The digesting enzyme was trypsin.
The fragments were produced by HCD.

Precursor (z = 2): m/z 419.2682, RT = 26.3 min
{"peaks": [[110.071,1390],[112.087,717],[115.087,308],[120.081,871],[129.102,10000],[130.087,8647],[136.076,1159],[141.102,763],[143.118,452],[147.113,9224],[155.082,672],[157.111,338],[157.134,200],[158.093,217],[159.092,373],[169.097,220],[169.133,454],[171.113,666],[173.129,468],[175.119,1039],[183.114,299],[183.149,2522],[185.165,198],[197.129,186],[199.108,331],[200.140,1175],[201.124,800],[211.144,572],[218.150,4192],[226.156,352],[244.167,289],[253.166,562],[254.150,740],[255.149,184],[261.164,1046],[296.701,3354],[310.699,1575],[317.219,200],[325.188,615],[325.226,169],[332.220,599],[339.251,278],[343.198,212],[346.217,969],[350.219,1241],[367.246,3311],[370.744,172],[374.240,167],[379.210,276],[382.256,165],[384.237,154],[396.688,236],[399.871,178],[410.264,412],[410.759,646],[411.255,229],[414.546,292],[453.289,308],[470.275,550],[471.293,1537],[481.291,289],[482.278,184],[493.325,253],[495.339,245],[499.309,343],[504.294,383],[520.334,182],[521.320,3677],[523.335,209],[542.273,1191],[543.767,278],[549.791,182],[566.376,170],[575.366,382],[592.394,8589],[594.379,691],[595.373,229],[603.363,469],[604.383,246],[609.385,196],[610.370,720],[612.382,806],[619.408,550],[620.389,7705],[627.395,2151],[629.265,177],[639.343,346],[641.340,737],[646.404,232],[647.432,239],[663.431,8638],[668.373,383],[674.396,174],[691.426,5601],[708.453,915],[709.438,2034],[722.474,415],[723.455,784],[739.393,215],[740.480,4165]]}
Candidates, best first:
1. PLRPGVAK - confident, 99%
Modifications: none
Calculated monoisotopic mass: 836.5232 Da
Matched intensity: 77%
Bond coverage: 7 of 7
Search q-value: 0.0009
Precursor neutral mass: 836.522 Da
Cleavage: one end was not made by the enzyme
Annotation: 147.113 -> y1; 218.150 -> y2; 317.219 -> y3; 374.240 -> y4; 471.293 -> y5; 627.395 -> y6; 740.480 -> y7; 370.744 -> y7²⁺; 211.144 -> b2; 367.246 -> b3; 521.320 -> b5; 261.164 -> b5²⁺; 620.389 -> b6; 310.699 -> b6²⁺; 691.426 -> b7; 346.217 -> b7²⁺; 129.102 -> y1-H2O; 130.087 -> y1-NH3; 200.140 -> y2-H2O; 201.124 -> y2-NH3; 610.370 -> y6-NH3; 723.455 -> y7-NH3; 350.219 -> b3-NH3; 504.294 -> b5-NH3; 603.363 -> b6-NH3; 674.396 -> b7-NH3; 183.149 -> a2; 339.251 -> a3; 493.325 -> a5; 592.394 -> a6; 663.431 -> a7; 410.264 -> parent-H2O²⁺; 410.759 -> parent-NH3²⁺; 143.118 -> internal VA-CO; 155.082 -> internal PG; 171.113 -> internal VA; 254.150 -> internal PGV; 325.188 -> internal PGVA; 112.087 -> imm R-NH3